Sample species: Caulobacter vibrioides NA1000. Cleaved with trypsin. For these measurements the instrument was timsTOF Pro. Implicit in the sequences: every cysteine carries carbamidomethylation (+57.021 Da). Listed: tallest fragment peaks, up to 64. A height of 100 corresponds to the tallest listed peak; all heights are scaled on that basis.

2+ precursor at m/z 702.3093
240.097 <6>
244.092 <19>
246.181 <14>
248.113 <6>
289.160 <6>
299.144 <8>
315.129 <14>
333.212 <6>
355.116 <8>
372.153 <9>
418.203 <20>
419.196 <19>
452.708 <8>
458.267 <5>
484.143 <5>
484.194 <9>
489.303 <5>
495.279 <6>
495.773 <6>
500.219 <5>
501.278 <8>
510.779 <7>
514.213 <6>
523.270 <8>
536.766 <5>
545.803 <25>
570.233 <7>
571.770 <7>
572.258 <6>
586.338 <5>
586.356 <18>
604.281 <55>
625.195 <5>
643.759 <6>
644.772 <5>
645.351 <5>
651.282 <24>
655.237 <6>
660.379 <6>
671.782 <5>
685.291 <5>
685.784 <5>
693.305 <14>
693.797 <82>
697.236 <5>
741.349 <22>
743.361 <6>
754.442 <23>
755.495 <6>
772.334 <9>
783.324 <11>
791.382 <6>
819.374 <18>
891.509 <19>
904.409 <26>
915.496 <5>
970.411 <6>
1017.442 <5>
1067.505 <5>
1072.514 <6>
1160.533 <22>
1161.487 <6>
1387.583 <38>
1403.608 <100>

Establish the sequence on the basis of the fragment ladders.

Precursor: m/z 702.3093; charge: 2+; neutral mass: 1402.604 Da.

y ions, from the C-terminus, starting at water plus a proton (19.018):
y2 289.160: +270.142 = perhaps N + R (order unknown)
y3 418.203: +129.043 = E
y4 604.281: +186.078 = W
y5 741.349: +137.068 = H
y6 904.409: +163.060 = Y
y8 1160.533: +256.124 = a gap consistent with Q + Q
From the last y ion to the whole peptide (MH+): 243.08 = perhaps D + Q, or E + N (order unknown)

b ions, from the N-terminus, starting at a proton (1.007):
b2 244.092: +243.085 = perhaps D + Q, or E + N, or G + W (order unknown)
b3 372.153: +128.061 = Q
b4 500.219: +128.066 = Q

Together the steps give <gap 243.085>QQYHWE<gap 270.142>, with each open stretch written as its mass.

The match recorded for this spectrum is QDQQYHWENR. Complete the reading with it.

243.085 Da is QD, whose residues add up to 243.086.
270.142 Da is NR, whose residues add up to 270.144.
Whole peptide: calculated 1402.601 Da, measured 1402.604.

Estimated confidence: 99%
Marked peaks: 244.092 b2, 289.160 y2, 372.153 b3, 418.203 y3, 452.708 y6^2+, 500.219 b4, 571.770 y8-H2O^2+, 572.258 y8-NH3^2+, 604.281 y4, 693.305 parent-H2O^2+, 693.797 parent-NH3^2+, 741.349 y5, 904.409 y6, 1160.533 y8, 1403.608 parent
Further peaks fit a co-eluting peptide: DQAAQHPAPGVSVK, 2+, precursor 702.87. Ions: 246.181 y2, 315.129 b3, 333.212 y3, 489.303 y5, 586.356 y6, 651.282 b6, 819.374 b8, 891.509 y9, 1072.514 b11